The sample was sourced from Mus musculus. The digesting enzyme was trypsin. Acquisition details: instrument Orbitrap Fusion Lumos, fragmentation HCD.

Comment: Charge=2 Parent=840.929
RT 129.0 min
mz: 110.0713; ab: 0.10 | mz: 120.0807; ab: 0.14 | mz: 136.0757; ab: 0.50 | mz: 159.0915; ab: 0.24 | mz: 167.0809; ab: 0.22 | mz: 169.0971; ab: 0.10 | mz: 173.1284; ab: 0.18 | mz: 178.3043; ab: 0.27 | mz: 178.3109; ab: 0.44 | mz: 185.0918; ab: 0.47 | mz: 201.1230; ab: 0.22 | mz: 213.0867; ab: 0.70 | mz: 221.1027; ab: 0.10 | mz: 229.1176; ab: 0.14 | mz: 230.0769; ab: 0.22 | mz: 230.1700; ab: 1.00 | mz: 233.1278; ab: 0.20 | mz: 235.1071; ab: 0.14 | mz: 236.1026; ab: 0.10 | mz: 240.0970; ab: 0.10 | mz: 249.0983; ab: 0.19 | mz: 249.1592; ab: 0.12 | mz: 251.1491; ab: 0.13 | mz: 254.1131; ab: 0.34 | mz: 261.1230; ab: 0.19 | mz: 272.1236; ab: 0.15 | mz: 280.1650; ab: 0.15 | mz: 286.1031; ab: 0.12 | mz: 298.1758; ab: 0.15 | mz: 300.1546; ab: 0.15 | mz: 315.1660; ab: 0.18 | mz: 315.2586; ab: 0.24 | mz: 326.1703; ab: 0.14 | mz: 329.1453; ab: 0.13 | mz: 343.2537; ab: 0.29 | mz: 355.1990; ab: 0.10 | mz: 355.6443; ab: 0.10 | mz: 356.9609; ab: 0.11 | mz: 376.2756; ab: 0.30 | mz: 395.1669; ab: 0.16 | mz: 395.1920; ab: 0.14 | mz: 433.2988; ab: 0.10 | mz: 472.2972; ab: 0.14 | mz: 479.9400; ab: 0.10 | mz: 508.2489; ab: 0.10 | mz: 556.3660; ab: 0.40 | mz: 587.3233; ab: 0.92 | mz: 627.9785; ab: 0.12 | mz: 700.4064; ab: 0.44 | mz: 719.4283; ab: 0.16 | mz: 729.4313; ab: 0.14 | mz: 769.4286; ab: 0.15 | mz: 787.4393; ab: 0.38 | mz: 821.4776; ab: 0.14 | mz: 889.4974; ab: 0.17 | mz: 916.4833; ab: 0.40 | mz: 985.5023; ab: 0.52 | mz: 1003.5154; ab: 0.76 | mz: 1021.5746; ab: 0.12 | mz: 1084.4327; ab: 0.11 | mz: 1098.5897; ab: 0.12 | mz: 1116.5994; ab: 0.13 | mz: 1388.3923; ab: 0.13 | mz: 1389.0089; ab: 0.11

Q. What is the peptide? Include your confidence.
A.
* [TMT6plex]-LEDLSESIVNDFA - 99%

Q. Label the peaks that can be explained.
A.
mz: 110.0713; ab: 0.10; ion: n/a | mz: 120.0807; ab: 0.14; ion: F immonium | mz: 136.0757; ab: 0.50; ion: n/a | mz: 159.0915; ab: 0.24; ion: n/a | mz: 167.0809; ab: 0.22; ion: n/a | mz: 169.0971; ab: 0.10; ion: n/a | mz: 173.1284; ab: 0.18; ion: n/a | mz: 178.3043; ab: 0.27; ion: n/a | mz: 178.3109; ab: 0.44; ion: n/a | mz: 185.0918; ab: 0.47; ion: n/a | mz: 201.1230; ab: 0.22; ion: n/a | mz: 213.0867; ab: 0.70; ion: n/a | mz: 221.1027; ab: 0.10; ion: n/a | mz: 229.1176; ab: 0.14; ion: n/a | mz: 230.0769; ab: 0.22; ion: n/a | mz: 230.1700; ab: 1.00; ion: tag ion | mz: 233.1278; ab: 0.20; ion: n/a | mz: 235.1071; ab: 0.14; ion: n/a | mz: 236.1026; ab: 0.10; ion: n/a | mz: 240.0970; ab: 0.10; ion: n/a | mz: 249.0983; ab: 0.19; ion: n/a | mz: 249.1592; ab: 0.12; ion: n/a | mz: 251.1491; ab: 0.13; ion: n/a | mz: 254.1131; ab: 0.34; ion: n/a | mz: 261.1230; ab: 0.19; ion: n/a | mz: 272.1236; ab: 0.15; ion: n/a | mz: 280.1650; ab: 0.15; ion: n/a | mz: 286.1031; ab: 0.12; ion: n/a | mz: 298.1758; ab: 0.15; ion: n/a | mz: 300.1546; ab: 0.15; ion: n/a | mz: 315.1660; ab: 0.18; ion: n/a | mz: 315.2586; ab: 0.24; ion: a1 | mz: 326.1703; ab: 0.14; ion: n/a | mz: 329.1453; ab: 0.13; ion: internal VND | mz: 343.2537; ab: 0.29; ion: b1 | mz: 355.1990; ab: 0.10; ion: n/a | mz: 355.6443; ab: 0.10; ion: n/a | mz: 356.9609; ab: 0.11; ion: n/a | mz: 376.2756; ab: 0.30; ion: n/a | mz: 395.1669; ab: 0.16; ion: n/a | mz: 395.1920; ab: 0.14; ion: n/a | mz: 433.2988; ab: 0.10; ion: n/a | mz: 472.2972; ab: 0.14; ion: b2 | mz: 479.9400; ab: 0.10; ion: n/a | mz: 508.2489; ab: 0.10; ion: n/a | mz: 556.3660; ab: 0.40; ion: n/a | mz: 587.3233; ab: 0.92; ion: b3 | mz: 627.9785; ab: 0.12; ion: n/a | mz: 700.4064; ab: 0.44; ion: b4 | mz: 719.4283; ab: 0.16; ion: n/a | mz: 729.4313; ab: 0.14; ion: n/a | mz: 769.4286; ab: 0.15; ion: b5-H2O | mz: 787.4393; ab: 0.38; ion: b5 | mz: 821.4776; ab: 0.14; ion: n/a | mz: 889.4974; ab: 0.17; ion: n/a | mz: 916.4833; ab: 0.40; ion: b6 | mz: 985.5023; ab: 0.52; ion: b7-H2O | mz: 1003.5154; ab: 0.76; ion: b7 | mz: 1021.5746; ab: 0.12; ion: n/a | mz: 1084.4327; ab: 0.11; ion: n/a | mz: 1098.5897; ab: 0.12; ion: b8-H2O | mz: 1116.5994; ab: 0.13; ion: b8 | mz: 1388.3923; ab: 0.13; ion: n/a | mz: 1389.0089; ab: 0.11; ion: n/a

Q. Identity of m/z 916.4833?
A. The ion b6 accounts for m/z 916.4833: the first 6 residues (LEDLSE), charge 1+.

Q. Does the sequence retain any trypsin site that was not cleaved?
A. None.

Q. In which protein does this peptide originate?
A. Transmembrane emp24 domain-containing protein 10 (Tmed10, Q9D1D4), residues 154 to 166.

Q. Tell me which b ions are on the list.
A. b1, b2, b3, b4, b5, b6, b7 and b8.